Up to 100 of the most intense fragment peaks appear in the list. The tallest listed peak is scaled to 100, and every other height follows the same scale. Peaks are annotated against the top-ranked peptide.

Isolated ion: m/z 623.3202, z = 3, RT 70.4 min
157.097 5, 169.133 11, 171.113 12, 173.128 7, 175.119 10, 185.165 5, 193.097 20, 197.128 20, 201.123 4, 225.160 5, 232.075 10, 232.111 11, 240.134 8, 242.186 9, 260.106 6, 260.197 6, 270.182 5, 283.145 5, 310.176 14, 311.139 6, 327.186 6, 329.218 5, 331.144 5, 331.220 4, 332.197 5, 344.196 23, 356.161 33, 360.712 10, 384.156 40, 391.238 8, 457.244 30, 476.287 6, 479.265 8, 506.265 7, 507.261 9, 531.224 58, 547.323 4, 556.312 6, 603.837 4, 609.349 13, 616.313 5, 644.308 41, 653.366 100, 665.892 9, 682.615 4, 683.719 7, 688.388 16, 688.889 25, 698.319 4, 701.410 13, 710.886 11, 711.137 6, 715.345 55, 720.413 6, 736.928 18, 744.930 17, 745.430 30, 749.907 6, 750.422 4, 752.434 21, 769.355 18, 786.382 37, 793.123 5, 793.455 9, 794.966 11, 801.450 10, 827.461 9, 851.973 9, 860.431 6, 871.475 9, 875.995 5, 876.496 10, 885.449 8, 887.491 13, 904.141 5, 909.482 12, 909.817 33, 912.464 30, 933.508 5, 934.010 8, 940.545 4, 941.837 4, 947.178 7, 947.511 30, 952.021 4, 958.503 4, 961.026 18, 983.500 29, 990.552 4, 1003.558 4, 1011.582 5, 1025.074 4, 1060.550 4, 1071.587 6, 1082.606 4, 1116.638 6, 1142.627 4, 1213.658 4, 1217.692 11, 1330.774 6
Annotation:
VP-CO internal 169.133
AV internal 171.113
a1 193.097
VP internal 197.128
AC[Carbamidomethyl] internal 232.075
C[Carbamidomethyl]V-CO internal 232.111
C[Carbamidomethyl]V internal 260.106
YF-CO internal 283.145
y2 310.176
YF internal 311.139
y5²⁺ 327.186
VAC[Carbamidomethyl] internal 331.144
FIA internal 332.197
PVF internal 344.196
a2 356.161
b2 384.156
y3 457.244
PVFY internal 507.261
b3 531.224
y4 556.312
a4 616.313
b4 644.308
y5 653.366
b5 715.345
y6 752.434
b6 786.382
b7 885.449
y7 912.464
y8 983.500
Possible sequences: {"[Carbamidomethyl]-YYFIAAVAC[Carbamidomethyl]VPVFYK": "likely, 75%"}
Neutral mass: 1866.939 Da

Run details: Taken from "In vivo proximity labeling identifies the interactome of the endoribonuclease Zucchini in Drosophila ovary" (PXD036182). Source organism: Drosophila melanogaster. Sample details: material: ovary; genotype: transgenic Zucchini-TurboID; treatment: bait: Zucchini-TurboID; extract: streptavidin-enriched biotinylated peptides. Protein cleavage by trypsin. Setup: Orbitrap Eclipse, HCD.